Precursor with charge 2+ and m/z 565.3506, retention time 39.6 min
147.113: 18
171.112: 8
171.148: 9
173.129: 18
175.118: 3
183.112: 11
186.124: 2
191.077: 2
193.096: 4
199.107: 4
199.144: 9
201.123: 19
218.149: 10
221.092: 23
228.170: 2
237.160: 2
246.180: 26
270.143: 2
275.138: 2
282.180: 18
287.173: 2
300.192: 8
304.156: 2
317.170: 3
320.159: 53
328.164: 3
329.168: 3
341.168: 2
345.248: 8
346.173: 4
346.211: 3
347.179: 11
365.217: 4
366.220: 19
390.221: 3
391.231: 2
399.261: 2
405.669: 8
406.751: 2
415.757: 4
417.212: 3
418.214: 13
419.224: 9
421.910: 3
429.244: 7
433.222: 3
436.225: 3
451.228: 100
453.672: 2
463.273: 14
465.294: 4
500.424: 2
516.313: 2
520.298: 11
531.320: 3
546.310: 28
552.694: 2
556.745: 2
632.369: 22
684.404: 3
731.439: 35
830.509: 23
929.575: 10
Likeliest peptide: VTVVVTK[+57.0215]QAK
Estimated confidence: 0.90
Mods: carbamidomethylation on K7
Chemical formula: C50H92N14O15
Monoisotopic mass: 1128.6867 Da
Matched intensity: 36%
Bond coverage: 8 of 9
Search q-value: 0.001
Protein: Large ribosomal subunit protein bL21 (rplU, Q6MGS3)
Measured neutral mass: 1128.687 Da
What each peak is: 731.439 y_6 | 830.509 y_7 | 632.369 y_5 | 366.220 y_6++ | 201.123 b_2 | 282.180 b_3-H2O | 173.129 a_2 | 147.113 y_1 | 183.112 b_2-H2O | 929.575 y_8 | 218.149 y_2 | 300.192 b_3 | 465.294 y_8++ | 415.757 y_7++ | 531.320 y_4 | 346.211 y_3 | 399.261 b_4 | 406.751 y_7-H2O++

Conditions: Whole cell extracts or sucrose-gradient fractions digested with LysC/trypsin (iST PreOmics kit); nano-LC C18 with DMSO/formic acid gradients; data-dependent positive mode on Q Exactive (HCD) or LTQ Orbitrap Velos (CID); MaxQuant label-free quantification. Proteins were digested with trypsin. Fragmented by HCD.